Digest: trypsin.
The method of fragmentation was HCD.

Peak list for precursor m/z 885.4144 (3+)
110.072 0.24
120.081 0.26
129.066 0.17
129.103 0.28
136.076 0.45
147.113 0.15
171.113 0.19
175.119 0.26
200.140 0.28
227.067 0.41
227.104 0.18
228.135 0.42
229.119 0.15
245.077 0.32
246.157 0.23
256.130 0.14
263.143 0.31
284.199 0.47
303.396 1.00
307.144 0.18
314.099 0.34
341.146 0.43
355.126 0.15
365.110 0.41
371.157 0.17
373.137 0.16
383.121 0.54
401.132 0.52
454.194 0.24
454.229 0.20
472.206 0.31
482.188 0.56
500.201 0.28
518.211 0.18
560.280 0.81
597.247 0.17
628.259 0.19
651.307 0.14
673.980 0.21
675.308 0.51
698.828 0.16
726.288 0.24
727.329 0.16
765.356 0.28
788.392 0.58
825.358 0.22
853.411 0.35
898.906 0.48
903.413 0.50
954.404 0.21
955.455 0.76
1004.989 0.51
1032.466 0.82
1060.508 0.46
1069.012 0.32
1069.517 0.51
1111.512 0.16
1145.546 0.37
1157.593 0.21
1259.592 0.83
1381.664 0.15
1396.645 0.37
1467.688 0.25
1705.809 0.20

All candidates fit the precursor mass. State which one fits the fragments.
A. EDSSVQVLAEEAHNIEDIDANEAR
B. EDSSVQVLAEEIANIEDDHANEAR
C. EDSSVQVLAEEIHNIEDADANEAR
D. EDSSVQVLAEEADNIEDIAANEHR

Choice A (EDSSVQVLAEEAHNIEDIDANEAR).

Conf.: almost certain, 99%
Fragment matches: 1259.592 (y11), 1032.466 (y9), 560.280 (y5), 955.455 (y17++), 788.392 (y7), 401.132 (b4-H2O), 675.308 (y6), 1069.517 (y19++ M+1), 1004.989 (y18++), 903.413 (y8), 898.906 (y16++), 284.199 (internal-VLA), 1060.508 (y19-NH3++), 228.135 (internal-VQ), 227.067 (b2-H2O), 1396.645 (y12), 1145.546 (y10), 314.099 (b3-H2O), 245.077 (b2), 1069.012 (y19++), 472.206 (internal-NIED), 500.201 (b5-H2O), 200.140 (internal-VQ-CO), 175.119 (y1), 1467.688 (y13), 110.072 (Imm-H), 246.157 (y2), 628.259 (b6-H2O), 518.211 (b5), 727.329 (b7-H2O), 698.828 (y12++), 229.119 (internal-DI)